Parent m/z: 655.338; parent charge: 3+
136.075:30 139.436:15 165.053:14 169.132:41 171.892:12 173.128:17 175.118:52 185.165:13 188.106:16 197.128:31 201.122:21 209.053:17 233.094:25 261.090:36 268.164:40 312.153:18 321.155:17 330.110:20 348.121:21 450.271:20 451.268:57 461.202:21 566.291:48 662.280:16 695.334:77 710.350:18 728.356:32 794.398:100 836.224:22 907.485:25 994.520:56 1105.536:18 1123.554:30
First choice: MESLPVALESLVEDIYR
How sure: firm, 99%
Runners-up: none found
Calculated monoisotopic mass: 1962.9972 Da | Bond coverage: 12 of 16 | Stretches of unproven order: M1-E2, P5-A7, I15-Y16
Fragment annotation:
136.08  immonium Y
169.13  int. PV-CO
173.13  int. SL-CO
175.12  y1
197.13  int. PV
201.12  int. SL
233.09  a2
261.09  b2
268.16  int. PVA
321.16  y2-NH3
330.11  b3-H2O
348.12  b3
451.27  y3
461.20  b4
566.29  y4
695.33  y5
710.35  b7-H2O
728.36  b7
794.40  y6
907.49  y7
994.52  y8
1105.54  y9-H2O
1123.55  y9

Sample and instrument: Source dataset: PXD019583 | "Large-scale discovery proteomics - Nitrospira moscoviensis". The sample under study is from Nitrospira moscoviensis. Soluble proteins: bead/sonication lysis, TCA precipitation, urea, DTT/IAM, trypsin, high pH RP fractionation (8 fractions). Membranes: French press, ultracentrifugation, DDM solubilisation, LysC/trypsin/chymotrypsin digests, Oasis HLB. Nano-LC DDA on Q Exactive Plus, duplicate injections. Experimental condition: run type: fraction series; strain: M-1; genome: NZ_CP011801.1; material: cells; medium: NOB mineral salts medium with nitrite; setting: membrane bioreactor, steady state; extract: soluble protein fraction, high pH reversed-phase fractionated; fraction: high pH fraction 6. Digested with trypsin.